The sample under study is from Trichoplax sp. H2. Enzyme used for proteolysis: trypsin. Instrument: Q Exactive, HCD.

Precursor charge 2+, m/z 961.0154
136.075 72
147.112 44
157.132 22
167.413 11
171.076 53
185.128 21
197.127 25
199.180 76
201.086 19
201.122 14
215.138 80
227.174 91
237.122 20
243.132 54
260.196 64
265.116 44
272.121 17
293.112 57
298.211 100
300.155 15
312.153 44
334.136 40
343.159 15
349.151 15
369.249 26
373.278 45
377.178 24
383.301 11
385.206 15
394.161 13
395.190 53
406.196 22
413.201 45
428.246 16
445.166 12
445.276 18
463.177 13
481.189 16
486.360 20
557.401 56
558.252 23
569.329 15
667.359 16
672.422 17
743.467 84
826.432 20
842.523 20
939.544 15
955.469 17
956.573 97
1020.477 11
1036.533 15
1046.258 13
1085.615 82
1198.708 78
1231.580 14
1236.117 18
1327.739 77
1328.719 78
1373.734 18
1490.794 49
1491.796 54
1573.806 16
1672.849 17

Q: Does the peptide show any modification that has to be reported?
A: No.

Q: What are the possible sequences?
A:
1. ELSTYELENVADALILK, almost certain, 99%

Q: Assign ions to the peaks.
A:
ion	m/z
int ALI	298.211
y9	956.573
int LI	227.174
y7	743.467
y10	1085.615
a2	215.138
y11	1198.708
y12	1327.739
int LI-CO	199.180
Imm-Y	136.075
y2	260.196
int YE	293.112
y5	557.401
b2	243.132
y13 isotope	1491.796
y13	1490.794
y3	373.278
b4-H2O	413.201
b3-H2O	312.153
y1	147.112
int TY	265.116
int AL-CO	157.132
int YEL	406.196
int AL	185.128
y4	486.360
y8	842.523
int TY-CO	237.122
y6	672.422
int STYE	481.189
int ENV	343.159
y9-NH3	939.544
int DAL	300.155
int LS	201.122
b11-H2O	1231.580
int TYE	394.161

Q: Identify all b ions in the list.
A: b2.

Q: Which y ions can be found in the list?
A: y1, y2, y3, y4, y5, y6, y7, y8, y9, y10, y11, y12 and y13.

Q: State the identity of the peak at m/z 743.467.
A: The ion y7 gives the peak at m/z 743.467; it corresponds to the last 7 residues (ADALILK), charge 1+.

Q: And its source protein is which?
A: Cyclic nucleotide-binding domain-containing protein (TRIADDRAFT_28339, B3S3K3, Trichoplax adhaerens), residues 198 to 214.